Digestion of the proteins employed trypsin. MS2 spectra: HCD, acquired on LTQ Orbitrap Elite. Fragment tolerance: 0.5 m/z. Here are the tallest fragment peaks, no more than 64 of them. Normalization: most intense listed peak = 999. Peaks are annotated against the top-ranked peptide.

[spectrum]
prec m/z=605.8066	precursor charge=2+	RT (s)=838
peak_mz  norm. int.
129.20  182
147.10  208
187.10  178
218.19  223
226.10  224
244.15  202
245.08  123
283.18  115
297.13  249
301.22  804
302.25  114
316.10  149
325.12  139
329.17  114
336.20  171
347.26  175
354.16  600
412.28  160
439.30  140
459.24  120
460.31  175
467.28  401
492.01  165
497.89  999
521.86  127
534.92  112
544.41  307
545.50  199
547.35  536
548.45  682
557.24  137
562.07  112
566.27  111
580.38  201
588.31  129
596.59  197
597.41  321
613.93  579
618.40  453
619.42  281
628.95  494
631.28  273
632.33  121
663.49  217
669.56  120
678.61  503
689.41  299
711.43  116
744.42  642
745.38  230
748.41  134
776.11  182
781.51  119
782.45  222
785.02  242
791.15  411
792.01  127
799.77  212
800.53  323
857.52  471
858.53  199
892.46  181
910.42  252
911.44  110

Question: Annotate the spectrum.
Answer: 147.10 = y1 | 301.22 = y3 | 544.41 = y5 | 631.28 = y6 | 744.42 = y7 | 857.52 = y8 | 497.89 = y9 2+ | 548.45 = y10 2+ | 354.16 = b3 | 467.28 = b4 | 580.38 = b5 | 781.51 = b7 | 910.42 = b8 | 129.20 = y1-H2O | 187.10 = y2-NH3 | 283.18 = y3-H2O | 412.28 = y4-H2O | 336.20 = b3-H2O | 892.46 = b8-H2O | 439.30 = a4 | 632.33 = y6 isotope | 745.38 = y7 isotope | 858.53 = y8 isotope | 911.44 = b8 isotope

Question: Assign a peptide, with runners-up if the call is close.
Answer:
- DTHLISNEPGK: 99%

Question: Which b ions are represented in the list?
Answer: b3, b4, b5, b7 and b8.